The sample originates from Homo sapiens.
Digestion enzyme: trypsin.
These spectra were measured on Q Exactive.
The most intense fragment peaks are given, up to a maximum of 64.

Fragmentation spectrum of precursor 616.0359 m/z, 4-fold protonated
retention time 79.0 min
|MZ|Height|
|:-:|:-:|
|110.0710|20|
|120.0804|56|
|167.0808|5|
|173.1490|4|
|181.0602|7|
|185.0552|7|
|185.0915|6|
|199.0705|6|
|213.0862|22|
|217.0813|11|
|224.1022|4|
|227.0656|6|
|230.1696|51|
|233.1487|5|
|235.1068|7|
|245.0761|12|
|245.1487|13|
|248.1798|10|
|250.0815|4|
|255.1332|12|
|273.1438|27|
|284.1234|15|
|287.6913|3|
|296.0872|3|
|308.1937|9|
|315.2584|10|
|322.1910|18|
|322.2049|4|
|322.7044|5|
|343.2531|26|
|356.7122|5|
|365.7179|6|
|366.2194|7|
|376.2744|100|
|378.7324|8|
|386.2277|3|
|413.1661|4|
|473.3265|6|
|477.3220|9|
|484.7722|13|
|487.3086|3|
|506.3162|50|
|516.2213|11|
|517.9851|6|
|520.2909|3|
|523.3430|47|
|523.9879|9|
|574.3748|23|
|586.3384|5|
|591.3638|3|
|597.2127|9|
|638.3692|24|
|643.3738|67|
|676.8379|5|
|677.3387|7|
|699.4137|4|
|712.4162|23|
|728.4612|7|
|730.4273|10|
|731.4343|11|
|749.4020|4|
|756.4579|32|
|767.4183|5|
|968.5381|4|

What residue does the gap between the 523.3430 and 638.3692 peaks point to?
Difference 115.0262, in line with aspartate (D) (residue mass 115.0269).

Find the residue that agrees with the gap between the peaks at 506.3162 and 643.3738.
gap=137.0576; residue=histidine (H); residue mass=137.0589

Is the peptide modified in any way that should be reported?
Yes, the peptide carries a TMT 6/10/11-plex tag on the N-terminus, phosphorylation on S9 and a TMT 6/10/11-plex tag on K16.

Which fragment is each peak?
- 376.27: y1
- 523.34: y2
- 638.37: y3
- 767.42: y4
- 343.25: b1
- 506.32: b2
- 643.37: b3
- 322.19: b3^2
- 756.46: b4
- 378.73: b4^2
- 968.54: b6
- 484.77: b6^2
- 520.29: b7^2
- 749.40: y4-18
- 676.84: b10-98^2
- 315.26: a1
- 728.46: a4
- 185.09: PD-28 internal
- 213.09: PD internal
- 217.08: DE-28 internal
- 227.07: DE-18 internal
- 245.08: DE internal
- 284.12: PDA internal
- 413.17: PDAE internal
- 110.07: immonium H
- 120.08: immonium F
- 230.17: intact tag
- 677.34: b10-98^2+i

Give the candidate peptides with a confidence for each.
[TMT6plex]-IYHLPDAES[Phospho]DEDEDFK[TMT6plex] 99%

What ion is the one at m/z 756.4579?
The peak at m/z 756.4579 comes from b4, that is, the first 4 residues (IYHL), charge 1+.

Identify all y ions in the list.
y1, y2, y3 and y4.

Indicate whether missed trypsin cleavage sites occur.
The peptide contains none.

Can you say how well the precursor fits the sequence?
Theory gives m/z 616.0358; the error is then +0.2 ppm.